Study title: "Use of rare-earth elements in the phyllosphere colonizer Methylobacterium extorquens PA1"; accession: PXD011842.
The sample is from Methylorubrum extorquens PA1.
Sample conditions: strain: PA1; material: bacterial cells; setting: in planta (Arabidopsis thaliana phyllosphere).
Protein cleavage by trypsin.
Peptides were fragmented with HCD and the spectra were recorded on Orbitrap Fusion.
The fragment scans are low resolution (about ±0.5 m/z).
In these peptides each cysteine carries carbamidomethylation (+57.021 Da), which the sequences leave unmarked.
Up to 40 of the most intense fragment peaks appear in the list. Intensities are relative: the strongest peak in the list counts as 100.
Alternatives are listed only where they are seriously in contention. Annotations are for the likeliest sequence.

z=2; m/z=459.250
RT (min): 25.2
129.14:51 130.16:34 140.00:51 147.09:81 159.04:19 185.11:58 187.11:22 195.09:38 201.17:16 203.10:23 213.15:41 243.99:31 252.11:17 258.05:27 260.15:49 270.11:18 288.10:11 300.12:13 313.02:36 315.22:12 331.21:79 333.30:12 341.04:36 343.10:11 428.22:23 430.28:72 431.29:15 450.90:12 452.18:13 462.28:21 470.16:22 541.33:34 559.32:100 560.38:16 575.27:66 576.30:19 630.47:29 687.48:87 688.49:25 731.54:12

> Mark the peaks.
y1 +K 147.09, y3 +AL 331.21, y4 +V 430.28, y5 +E 559.32, y6 +A 630.47, y7 +G 687.48, b3 +ETG 288.10, y1-H2O 129.14, b2-H2O 213.15, b3-H2O 270.11, b5-H2O 470.16, a2 203.10, y2 or a3 260.15, y4 isotope 431.29, y5 isotope 560.38, y7 isotope 688.49

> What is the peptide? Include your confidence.
ETGAEVALK [99%]

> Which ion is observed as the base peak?
That's y5 at m/z 559.32, in other words the last 5 residues (EVALK), charge 1+.